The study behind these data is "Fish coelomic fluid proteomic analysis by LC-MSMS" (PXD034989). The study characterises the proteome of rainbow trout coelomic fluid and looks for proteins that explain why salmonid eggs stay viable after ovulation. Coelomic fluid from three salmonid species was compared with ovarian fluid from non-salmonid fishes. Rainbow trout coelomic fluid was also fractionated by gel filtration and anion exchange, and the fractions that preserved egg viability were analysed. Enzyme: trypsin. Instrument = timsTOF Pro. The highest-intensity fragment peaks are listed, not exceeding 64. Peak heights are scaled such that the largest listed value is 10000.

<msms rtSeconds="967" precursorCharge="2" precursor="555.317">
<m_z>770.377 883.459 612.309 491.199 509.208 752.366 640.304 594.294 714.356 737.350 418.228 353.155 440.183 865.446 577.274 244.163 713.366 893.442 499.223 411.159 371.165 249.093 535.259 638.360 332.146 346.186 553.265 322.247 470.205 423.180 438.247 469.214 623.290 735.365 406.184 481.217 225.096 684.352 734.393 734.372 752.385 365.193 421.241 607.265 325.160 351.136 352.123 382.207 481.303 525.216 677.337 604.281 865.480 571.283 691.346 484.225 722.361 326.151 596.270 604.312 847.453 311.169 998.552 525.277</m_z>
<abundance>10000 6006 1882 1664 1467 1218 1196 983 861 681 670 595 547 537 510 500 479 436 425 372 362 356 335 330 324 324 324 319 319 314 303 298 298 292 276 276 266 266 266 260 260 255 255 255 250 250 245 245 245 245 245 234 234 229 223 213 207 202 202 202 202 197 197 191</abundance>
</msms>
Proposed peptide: LLIGTGHSSPK - near certain
Modifications: none
Explained intensity: 54%
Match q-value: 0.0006
Measured neutral mass: 1108.619 Da
Identified fragments:
| m/z | ion |
|---|---|
| 225.096 | internal-HS |
| 244.163 | y2 |
| 322.247 | b3-H2O |
| 353.155 | internal-GTGH |
| 418.228 | y4 |
| 594.294 | y6-H2O |
| 612.309 | y6 |
| 752.366 | y8-H2O |
| 770.377 | y8 |
| 865.446 | y9-H2O |
| 883.459 | y9 |